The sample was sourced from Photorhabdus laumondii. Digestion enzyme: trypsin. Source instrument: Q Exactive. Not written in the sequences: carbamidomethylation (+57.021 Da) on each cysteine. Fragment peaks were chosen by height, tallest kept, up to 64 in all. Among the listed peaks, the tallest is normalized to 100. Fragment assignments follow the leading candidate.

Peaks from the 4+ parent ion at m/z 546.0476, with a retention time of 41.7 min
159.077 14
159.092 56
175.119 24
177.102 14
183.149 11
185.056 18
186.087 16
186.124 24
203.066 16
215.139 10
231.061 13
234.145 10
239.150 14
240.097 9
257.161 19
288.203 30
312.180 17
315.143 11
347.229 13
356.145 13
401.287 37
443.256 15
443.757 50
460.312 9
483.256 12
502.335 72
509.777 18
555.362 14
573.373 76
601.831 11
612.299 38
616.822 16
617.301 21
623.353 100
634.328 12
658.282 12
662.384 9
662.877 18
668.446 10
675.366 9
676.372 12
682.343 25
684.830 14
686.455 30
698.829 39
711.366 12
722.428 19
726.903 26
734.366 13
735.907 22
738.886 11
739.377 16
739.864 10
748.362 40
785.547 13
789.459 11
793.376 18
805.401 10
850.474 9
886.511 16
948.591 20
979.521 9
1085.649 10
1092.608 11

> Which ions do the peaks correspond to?
175.119: y1 +R, 288.203: y2 +I, 401.287: y3 +L, 502.335: y4 +T, 573.373: y5 +A, 686.455: y6 +I, 948.591: y8 +YV, 1085.649: y9 +H, 735.907: y12^2+ +EQQ, 186.124: b2 +GK, 257.161: b3 +A, 483.256: b5 +PE, 612.299: b6 +E, 711.366: b7 +V, 617.301: b11^2+, 698.829: b12^2+ +Y, 748.362: b13^2+ +V, 555.362: y5-H2O, 668.446: y6-H2O, 662.384: y11-H2O^2+, 662.877: y11-NH3^2+, 726.903: y12-H2O^2+, 239.150: b3-H2O, 215.139: int TL, 356.145: int PEE

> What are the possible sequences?
GKAPEEVEQQHYVIATLIR
Chance of being right: 99%

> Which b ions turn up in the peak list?
b2, b3, b5, b6, b7, b11, b12 and b13.